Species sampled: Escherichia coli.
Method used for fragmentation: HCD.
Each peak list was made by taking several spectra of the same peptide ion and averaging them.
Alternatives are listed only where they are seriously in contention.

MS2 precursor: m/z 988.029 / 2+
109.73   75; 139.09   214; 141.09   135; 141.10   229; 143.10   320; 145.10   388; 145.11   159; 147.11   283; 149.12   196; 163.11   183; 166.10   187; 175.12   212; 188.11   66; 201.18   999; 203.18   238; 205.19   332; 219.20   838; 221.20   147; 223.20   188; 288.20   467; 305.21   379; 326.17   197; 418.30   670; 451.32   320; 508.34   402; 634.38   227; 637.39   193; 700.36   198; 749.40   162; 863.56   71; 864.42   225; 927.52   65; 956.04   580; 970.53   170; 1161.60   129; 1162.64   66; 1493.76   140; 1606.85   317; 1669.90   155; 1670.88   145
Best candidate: (itraq8)-LTDDDM(ox)TIIEGK(itraq8)
Probability correct: 0.99
Close rivals: none found
Mods: an iTRAQ 8-plex tag on the N-terminus, oxidation on M6 and an iTRAQ 8-plex tag on K12; Formula: C70[13C]14H143N19[15N]2O30S; Calculated mass: 1974.0441 Da; Matched intensity: 33%; Residues whose order the peaks leave open: T2-D3, M6-T7
Fragment ions:
m/z 305.21: tag ion
m/z 418.30: b(1)
m/z 451.32: y(1)
m/z 508.34: y(2)
m/z 634.38: b(3)
m/z 637.39: y(3)
m/z 749.40: b(4)
m/z 863.56: y(5)
m/z 864.42: b(5)
m/z 956.04: parent-CH4SO^2
m/z 1161.60: b(8)-CH4SO
m/z 1493.76: y(11)-CH4SO